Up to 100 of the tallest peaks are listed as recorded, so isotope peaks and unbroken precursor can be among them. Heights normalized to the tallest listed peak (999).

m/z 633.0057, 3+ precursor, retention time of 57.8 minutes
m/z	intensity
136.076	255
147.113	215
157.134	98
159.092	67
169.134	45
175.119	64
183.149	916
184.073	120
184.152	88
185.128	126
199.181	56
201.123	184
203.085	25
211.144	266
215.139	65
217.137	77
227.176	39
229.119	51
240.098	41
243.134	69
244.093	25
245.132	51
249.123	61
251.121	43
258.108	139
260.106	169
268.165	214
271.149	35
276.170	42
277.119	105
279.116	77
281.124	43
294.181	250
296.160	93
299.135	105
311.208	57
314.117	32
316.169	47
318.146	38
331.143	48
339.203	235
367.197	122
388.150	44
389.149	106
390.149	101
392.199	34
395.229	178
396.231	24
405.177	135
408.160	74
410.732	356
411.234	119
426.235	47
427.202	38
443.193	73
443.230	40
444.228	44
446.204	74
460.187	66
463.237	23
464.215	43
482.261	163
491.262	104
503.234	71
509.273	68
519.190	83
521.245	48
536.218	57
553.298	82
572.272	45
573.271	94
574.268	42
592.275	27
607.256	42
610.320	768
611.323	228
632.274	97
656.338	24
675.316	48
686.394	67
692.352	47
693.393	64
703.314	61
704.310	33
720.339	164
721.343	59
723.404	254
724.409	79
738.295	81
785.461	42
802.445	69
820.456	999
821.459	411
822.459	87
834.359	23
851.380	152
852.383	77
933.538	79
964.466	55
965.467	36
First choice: LAMQEFMILPIGASTFK [0.99]
Elemental formula: C88H141N19O23S2; Intensity explained: 76%; Measured neutral mass: 1895.995 Da; Order not fixed by the main ion series: L1-A2
Fragment annotation: 147.113 y1+, 157.134 a2+, 183.149 int LP-CO, 184.152 int LP-CO isotope, 185.128 b2+, 199.181 int IL-CO, 203.085 int AM, 211.144 int LP, 217.137 int MI-CO, 227.176 int IL, 240.098 int QE-H2O, 245.132 int MI, 249.123 int TF, 251.121 int FM-CO, 258.108 int QE, 260.106 int MQ, 268.165 int PIG, 276.170 y2-H2O+, 277.119 int EF, 279.116 int FM, 294.181 y2+, 316.169 b3+, 331.143 int AMQ, 339.203 int PIGA, 389.149 int MQE, 390.149 int EFM-H2O, 392.199 int FMI, 395.229 y3+, 396.231 y3+ isotope, 405.177 int QEF, 408.160 int EFM, 410.732 y8++, 411.234 y8++ isotope, 426.235 int PIGAS, 427.202 b4-NH3+, 444.228 b4+, 460.187 int AMQE, 482.261 y4+, 521.245 int EFMI, 536.218 int MQEF, 553.298 y5+, 573.271 b5+, 610.320 y6+, 611.323 y6+ isotope, 703.314 b6-NH3+, 704.310 b6-NH3+ isotope, 720.339 b6+, 721.343 b6+ isotope, 723.404 y7+, 724.409 y7+ isotope, 802.445 y8-H2O+, 820.456 y8+, 821.459 y8+ isotope, 822.459 y8+ 2nd isotope, 834.359 b7-NH3+, 851.380 b7+, 852.383 b7+ isotope, 933.538 y9+, 964.466 b8+, 965.467 b8+ isotope

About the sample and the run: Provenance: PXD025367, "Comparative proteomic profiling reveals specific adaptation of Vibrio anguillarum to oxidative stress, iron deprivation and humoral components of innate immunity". Sample details: organism: Vibrio anguillarum. Enzymatic digestion was performed using trypsin. Measured on Q Exactive (HCD).